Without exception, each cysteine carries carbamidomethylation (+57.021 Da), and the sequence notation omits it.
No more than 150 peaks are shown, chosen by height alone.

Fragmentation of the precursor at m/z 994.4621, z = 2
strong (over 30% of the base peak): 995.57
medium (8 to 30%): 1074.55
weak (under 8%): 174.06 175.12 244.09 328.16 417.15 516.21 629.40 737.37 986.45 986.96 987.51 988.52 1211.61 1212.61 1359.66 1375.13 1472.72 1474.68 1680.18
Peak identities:
- y1, 175.12
- y5, 629.40
- y9, 987.51
- y10, 1074.55
- y11, 1211.61
- y13, 1472.72
- b1, 174.06
- b4, 516.21
- internal EN, 244.09
- internal NVN, 328.16
Assignment: (+42.01)-MENVNFHSGGEDIVIER
Chance of being right: 99%
Modified residues: acetylation on the N-terminus; Formula: C84H130N24O30S; Monoisotopic mass: 1986.9105 Da; Bond coverage: 7 of 16; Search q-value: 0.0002; Protein match: E3 ubiquitin-protein ligase TRIM33 (LOC113500246, A0A7E5W7Z8); Location: 1-17; Residues whose order the peaks leave open: E2-V4, N5-F6, G9-D12, I13-E16

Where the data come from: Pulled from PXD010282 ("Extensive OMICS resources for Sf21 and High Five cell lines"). Species listed for the study: Spodoptera frugiperda and Trichoplusia ni. Recorded for this sample: strain: High Five; material: cells; extract: tryptic peptides, high pH reversed-phase prefractionated; method: MaxQuant Andromeda peak list, HCD FTMS. Digestion was done with trypsin. Charge deconvolution was applied to those fragments whose charge was readable.